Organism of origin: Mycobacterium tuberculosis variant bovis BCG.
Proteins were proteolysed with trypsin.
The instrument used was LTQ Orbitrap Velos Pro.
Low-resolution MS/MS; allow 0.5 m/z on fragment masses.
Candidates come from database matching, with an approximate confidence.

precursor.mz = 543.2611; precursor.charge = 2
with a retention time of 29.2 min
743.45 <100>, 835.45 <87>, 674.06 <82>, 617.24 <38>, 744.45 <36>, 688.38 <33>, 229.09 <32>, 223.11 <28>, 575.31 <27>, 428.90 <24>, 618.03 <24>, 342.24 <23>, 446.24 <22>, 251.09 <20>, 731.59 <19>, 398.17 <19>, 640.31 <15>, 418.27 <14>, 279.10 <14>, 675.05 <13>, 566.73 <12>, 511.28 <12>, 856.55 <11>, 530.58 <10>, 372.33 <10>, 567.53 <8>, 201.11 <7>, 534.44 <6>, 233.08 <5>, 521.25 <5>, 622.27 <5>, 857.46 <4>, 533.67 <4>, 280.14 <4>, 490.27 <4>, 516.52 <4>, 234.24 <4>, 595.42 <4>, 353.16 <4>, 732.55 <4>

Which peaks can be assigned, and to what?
{"446.24": "y4", "575.31": "y5", "688.38": "y6", "835.45": "y7", "418.27": "y7(2+)", "251.09": "b2", "398.17": "b3", "511.28": "b4", "640.31": "b5", "279.10": "y5-H2O(2+)", "233.08": "b2-H2O", "622.27": "b5-H2O", "223.11": "a2", "534.44": "precursor-H2O(2+)"}

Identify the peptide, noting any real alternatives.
{"SYFLEPDSK": 0.99}

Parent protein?
Non-homologous end joining protein Ku (mku, P9WKD9), residues 109 to 117.

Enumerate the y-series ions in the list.
y4, y5, y6 and y7.

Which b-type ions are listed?
b2, b3, b4 and b5.